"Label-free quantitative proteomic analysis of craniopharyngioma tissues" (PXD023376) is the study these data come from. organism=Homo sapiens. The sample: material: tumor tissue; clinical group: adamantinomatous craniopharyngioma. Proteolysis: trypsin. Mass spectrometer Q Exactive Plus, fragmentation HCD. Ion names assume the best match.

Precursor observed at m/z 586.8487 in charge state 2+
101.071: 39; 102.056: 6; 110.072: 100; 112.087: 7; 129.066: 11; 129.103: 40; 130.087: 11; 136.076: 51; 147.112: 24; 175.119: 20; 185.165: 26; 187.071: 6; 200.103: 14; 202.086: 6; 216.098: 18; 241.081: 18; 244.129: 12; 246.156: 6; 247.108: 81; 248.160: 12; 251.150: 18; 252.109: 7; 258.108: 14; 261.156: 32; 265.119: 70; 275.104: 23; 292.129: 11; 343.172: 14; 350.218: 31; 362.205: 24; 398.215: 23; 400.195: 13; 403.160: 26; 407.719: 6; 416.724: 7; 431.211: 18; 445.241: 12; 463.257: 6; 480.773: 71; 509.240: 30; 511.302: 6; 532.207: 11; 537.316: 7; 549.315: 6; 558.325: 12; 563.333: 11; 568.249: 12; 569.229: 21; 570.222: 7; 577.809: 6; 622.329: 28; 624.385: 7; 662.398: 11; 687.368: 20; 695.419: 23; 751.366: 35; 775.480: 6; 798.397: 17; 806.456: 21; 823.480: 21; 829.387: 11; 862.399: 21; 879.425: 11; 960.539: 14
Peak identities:
mz,ion
147.112,y1 +K
261.156,y2 +N
398.215,y3 +H
511.302,y4 +L
624.385,y5 +L
695.419,y6 +A
823.480,y7 +Q
960.539,y8 +H
480.773,y8²⁺
537.316,y9²⁺ +L
350.218,b3 +VLH
549.315,b5 +QA
662.398,b6 +L
775.480,b7 +L
129.103,y1-H2O
130.087,y1-NH3
244.129,y2-NH3
806.456,y7-NH3
185.165,a2
101.071,immonium Q
110.072,immonium H
Call: VLHQALLHNK, almost certain, 99%
PTMs: none; Theoretical neutral mass: 1171.6826 Da; Mass error: +0.2 ppm; Bonds covered: 9 of 9; From protein: ATP-binding cassette sub-family C member 3 (ABCC3, O15438); Location: 1043-1052; Neutral mass: 1171.683 Da
Further peaks fit a co-eluting peptide: EYQELM[Oxidation]NTK/2 at m/z 586.27, with y2 248.160, y3 362.205, y4 509.240, y6 751.366, y7 879.425